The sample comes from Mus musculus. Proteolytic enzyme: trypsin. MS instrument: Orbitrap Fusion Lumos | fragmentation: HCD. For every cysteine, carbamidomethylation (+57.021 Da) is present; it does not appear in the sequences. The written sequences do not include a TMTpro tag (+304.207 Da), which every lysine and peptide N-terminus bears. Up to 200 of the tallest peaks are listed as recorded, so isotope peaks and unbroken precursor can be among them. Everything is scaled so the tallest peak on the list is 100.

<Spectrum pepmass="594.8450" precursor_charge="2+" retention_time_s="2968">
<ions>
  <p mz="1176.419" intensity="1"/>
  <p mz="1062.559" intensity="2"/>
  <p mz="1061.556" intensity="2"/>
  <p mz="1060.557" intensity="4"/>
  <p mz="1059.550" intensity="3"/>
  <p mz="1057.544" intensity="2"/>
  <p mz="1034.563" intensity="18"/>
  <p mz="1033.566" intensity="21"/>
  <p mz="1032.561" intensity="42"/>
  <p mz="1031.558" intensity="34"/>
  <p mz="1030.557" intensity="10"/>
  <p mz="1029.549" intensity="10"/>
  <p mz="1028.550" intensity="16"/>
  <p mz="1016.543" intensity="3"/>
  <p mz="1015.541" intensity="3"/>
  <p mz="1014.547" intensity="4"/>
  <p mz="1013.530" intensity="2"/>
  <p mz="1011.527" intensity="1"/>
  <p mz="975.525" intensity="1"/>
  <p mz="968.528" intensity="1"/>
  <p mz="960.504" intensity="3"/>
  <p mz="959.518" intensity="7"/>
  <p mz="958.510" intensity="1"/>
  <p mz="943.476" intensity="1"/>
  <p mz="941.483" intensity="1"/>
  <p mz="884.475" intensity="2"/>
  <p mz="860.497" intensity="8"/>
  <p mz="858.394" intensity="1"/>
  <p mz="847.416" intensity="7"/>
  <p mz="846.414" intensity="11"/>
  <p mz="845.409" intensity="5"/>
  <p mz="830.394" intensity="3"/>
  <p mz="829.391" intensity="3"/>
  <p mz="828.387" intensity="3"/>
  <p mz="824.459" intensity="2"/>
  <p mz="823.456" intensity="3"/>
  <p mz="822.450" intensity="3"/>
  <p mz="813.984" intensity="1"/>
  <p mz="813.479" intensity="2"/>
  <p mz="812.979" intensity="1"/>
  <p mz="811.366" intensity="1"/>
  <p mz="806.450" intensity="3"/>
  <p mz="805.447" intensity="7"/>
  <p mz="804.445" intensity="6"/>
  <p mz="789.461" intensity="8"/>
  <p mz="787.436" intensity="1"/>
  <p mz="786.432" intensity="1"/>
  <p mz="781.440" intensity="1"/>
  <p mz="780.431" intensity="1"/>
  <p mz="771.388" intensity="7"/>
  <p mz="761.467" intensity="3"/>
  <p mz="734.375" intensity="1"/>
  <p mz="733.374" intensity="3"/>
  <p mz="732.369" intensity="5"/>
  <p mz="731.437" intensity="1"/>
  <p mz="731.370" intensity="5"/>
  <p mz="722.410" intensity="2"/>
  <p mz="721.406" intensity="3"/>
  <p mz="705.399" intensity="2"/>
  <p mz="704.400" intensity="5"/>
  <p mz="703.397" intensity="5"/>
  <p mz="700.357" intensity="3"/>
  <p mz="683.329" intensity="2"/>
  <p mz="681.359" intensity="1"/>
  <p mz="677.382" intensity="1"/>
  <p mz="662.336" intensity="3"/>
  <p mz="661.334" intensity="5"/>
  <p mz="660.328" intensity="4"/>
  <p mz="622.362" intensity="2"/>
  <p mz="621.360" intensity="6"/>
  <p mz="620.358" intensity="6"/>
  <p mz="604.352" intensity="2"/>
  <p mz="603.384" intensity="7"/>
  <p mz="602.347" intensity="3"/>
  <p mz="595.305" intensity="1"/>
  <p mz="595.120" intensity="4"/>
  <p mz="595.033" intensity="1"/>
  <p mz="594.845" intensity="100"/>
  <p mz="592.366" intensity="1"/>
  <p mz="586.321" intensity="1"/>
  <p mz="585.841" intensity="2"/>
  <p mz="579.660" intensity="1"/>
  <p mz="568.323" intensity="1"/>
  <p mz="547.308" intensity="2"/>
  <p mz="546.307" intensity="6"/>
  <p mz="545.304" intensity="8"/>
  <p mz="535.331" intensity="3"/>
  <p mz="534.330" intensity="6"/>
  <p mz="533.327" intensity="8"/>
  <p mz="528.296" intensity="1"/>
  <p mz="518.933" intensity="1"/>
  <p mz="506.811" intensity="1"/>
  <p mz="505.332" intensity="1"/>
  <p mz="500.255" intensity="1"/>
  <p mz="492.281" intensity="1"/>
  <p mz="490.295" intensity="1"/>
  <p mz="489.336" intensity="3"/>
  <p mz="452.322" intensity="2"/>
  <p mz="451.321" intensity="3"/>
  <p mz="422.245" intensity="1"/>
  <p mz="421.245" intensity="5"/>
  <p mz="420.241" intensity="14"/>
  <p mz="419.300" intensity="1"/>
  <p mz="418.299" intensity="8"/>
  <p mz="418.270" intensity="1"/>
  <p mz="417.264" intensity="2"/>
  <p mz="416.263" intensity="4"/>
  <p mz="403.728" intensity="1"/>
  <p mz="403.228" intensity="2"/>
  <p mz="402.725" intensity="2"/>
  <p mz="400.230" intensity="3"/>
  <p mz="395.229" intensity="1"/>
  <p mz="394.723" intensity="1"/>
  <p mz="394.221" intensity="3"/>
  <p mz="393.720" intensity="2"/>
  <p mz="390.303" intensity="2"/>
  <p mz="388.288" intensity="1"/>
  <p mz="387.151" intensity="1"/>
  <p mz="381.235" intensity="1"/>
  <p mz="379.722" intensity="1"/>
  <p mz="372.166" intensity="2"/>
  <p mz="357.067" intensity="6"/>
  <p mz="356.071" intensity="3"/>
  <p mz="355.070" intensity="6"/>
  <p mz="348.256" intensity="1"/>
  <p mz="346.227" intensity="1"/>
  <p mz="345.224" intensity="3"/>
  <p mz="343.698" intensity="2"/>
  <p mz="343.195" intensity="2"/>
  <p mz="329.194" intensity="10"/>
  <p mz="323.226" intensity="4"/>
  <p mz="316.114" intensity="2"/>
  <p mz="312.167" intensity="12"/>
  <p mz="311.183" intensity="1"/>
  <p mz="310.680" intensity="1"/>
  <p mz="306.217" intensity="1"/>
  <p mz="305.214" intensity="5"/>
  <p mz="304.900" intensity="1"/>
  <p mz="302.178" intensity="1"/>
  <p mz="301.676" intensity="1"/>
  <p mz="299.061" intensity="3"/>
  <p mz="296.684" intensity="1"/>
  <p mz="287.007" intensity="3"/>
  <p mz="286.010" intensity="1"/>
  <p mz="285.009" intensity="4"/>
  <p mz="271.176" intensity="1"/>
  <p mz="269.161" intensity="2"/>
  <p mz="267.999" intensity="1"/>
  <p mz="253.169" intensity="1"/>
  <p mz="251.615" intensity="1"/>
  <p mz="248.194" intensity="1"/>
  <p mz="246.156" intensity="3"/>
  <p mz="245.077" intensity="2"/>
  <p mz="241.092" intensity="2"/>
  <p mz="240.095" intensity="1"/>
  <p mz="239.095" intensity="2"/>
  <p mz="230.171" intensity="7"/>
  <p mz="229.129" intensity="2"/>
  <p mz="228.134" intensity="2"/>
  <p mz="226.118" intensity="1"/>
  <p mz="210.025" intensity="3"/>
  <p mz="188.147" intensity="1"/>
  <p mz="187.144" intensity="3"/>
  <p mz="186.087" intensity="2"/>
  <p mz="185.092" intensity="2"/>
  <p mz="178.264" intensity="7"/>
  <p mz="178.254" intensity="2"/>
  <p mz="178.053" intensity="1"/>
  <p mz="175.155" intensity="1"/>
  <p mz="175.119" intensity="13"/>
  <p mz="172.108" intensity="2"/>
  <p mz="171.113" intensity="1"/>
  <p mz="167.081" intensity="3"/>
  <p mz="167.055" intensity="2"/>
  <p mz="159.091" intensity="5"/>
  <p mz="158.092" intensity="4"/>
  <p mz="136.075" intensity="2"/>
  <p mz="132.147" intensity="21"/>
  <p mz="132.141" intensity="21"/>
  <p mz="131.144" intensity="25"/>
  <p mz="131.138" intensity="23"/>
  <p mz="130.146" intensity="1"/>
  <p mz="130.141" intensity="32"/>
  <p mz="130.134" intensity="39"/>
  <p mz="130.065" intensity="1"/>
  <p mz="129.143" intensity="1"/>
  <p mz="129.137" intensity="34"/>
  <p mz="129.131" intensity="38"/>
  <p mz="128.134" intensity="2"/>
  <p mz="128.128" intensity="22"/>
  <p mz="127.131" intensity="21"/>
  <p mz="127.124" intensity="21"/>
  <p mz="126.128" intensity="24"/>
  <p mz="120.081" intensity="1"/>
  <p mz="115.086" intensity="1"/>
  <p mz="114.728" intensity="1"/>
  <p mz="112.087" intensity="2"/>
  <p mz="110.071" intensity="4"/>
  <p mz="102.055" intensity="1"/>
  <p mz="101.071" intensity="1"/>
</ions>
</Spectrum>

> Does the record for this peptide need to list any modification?
Negative.

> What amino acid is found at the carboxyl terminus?
It is arginine (R).

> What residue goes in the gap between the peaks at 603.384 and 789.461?
The gap comes to 186.077. The residue that fits is tryptophan (W), residue mass 186.079.

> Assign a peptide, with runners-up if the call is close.
LANWAPGR
Reliability: 99%

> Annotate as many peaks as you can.
112.087: imm R-17
126.128: reporter ion
127.124: reporter ion
127.131: reporter ion
128.128: reporter ion
128.134: reporter ion
129.131: reporter ion
129.137: reporter ion
129.143: reporter ion
130.134: reporter ion
130.141: reporter ion
130.146: reporter ion
131.138: reporter ion
131.144: reporter ion
132.141: reporter ion
132.147: reporter ion
158.092: y1-17
159.091: imm W
175.119: y1
226.118: internal-APG
305.214: whole tag
306.217: whole tag isotope
311.183: y3-18
312.167: y3-17
329.194: y3
372.166: internal-ANW
390.303: a1
400.230: y4
418.299: b1
419.300: b1 isotope
489.336: b2
585.841: precursor-18^2+
594.845: precursor^2+
603.384: b3
683.329: y6-17
700.357: y6
761.467: a4
771.388: y7
789.461: b4
860.497: b5

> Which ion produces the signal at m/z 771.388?
Identity of m/z 771.388: y7 - the last 7 residues (ANWAPGR), charge 1+.

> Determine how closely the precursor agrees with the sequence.
Using the theoretical m/z of 594.8441, one obtains an error of +1.6 ppm.

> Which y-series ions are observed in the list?
y1, y3, y4, y6 and y7.